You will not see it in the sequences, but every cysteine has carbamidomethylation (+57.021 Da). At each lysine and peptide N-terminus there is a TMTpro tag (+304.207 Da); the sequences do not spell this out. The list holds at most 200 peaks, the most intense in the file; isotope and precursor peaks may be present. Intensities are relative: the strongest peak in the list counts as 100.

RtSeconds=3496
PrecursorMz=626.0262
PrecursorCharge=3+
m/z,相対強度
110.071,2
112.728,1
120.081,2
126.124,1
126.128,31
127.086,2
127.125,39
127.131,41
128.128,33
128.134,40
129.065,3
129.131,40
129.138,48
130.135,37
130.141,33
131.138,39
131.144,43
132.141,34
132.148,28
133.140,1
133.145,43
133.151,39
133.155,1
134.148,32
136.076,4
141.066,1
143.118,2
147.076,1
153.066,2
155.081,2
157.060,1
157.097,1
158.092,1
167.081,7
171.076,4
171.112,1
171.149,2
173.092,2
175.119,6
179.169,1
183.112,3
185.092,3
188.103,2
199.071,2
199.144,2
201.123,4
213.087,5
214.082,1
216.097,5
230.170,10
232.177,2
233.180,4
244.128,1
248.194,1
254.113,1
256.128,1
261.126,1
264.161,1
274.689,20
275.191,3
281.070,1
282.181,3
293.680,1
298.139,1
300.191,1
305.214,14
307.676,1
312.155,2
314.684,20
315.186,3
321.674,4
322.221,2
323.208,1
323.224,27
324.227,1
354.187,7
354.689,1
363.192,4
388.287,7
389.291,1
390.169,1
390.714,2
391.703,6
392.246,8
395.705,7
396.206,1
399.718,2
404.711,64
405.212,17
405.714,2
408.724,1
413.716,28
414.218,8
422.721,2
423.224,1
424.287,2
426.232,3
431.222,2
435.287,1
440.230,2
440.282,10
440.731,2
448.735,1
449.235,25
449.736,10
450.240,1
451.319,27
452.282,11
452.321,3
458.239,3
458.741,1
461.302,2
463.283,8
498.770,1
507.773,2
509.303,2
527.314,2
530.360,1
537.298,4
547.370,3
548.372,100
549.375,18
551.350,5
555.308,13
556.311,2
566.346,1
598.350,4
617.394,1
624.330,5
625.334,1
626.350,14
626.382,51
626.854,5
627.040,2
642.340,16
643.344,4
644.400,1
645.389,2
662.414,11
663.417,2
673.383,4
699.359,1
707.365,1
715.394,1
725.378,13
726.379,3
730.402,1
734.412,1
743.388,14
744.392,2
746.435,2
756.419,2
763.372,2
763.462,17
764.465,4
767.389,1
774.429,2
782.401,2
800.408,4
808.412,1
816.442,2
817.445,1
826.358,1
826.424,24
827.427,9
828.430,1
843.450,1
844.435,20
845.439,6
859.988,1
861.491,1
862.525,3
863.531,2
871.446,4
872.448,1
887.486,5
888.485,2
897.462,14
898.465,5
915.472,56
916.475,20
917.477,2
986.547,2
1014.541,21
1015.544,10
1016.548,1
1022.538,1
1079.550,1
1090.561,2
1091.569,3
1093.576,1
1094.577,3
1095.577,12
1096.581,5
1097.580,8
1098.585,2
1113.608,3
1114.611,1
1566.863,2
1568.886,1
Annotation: y1 = 451.32, y2 = 548.37, y2^2 = 274.69, y3 = 662.41, y4 = 763.46, y5 = 862.53, b1 = 392.25, b2 = 555.31, b3 = 642.34, b4 = 743.39, b5 = 844.44, b6 = 915.47, b7 = 1014.54, b8 = 1113.61, y2-18 = 530.36, y3-18 = 644.40, y3-17 = 645.39, y4-17 = 746.44, b2-18 = 537.30, b3-18 = 624.33, b4-18 = 725.38, b5-18 = 826.42, b6-18 = 897.46, a2 = 527.31, a4 = 715.39, a5 = 816.44, a7 = 986.55, AV-28 internal = 143.12, TA-18 internal = 155.08, AV internal = 171.11, VV-28 internal = 171.15, TA internal = 173.09, VT-18 internal = 183.11, TN-28 internal = 188.10, VV internal = 199.14, VT internal = 201.12, TN internal = 216.10, VVT-18 internal = 282.18, VVT internal = 300.19, imm(Y) = 136.08, tag ion = 305.21, reporter = 126.12, reporter = 126.13, reporter = 127.13, reporter = 127.13, reporter = 128.13, reporter = 128.13, reporter = 129.13, reporter = 129.14, reporter = 130.14, reporter = 130.14, reporter = 131.14, reporter = 131.14, reporter = 132.14, reporter = 132.15, reporter = 133.14, reporter = 133.15, reporter = 133.15, reporter = 133.16, reporter = 134.15, y2^2 M+1 = 275.19, y1 M+1 = 452.32, y2 M+1 = 549.38, b2 M+1 = 556.31, b3-18 M+1 = 625.33, b3 M+1 = 643.34, y3 M+1 = 663.42, b4-18 M+1 = 726.38, b4 M+1 = 744.39, y4 M+1 = 764.47, a5 M+1 = 817.45, b5-18 M+1 = 827.43, b5-18 M+2 = 828.43, b5 M+1 = 845.44, y5 M+1 = 863.53, b6-18 M+1 = 898.47, b6 M+1 = 916.48, b6 M+2 = 917.48, b7 M+1 = 1015.54, b7 M+2 = 1016.55, b8 M+1 = 1114.61
Best hit: SYSTTAVVTNPK - confident
Chemical formula: C71[13C]14H140N16[15N]4O26
Share of listed intensity explained: 67%
Taxon: Homo sapiens
Residues the ladder does not order: none

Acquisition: Organism: Homo sapiens. The enzyme used for digestion was trypsin. Fragment spectra were generated by HCD and measured on Orbitrap Exploris 480.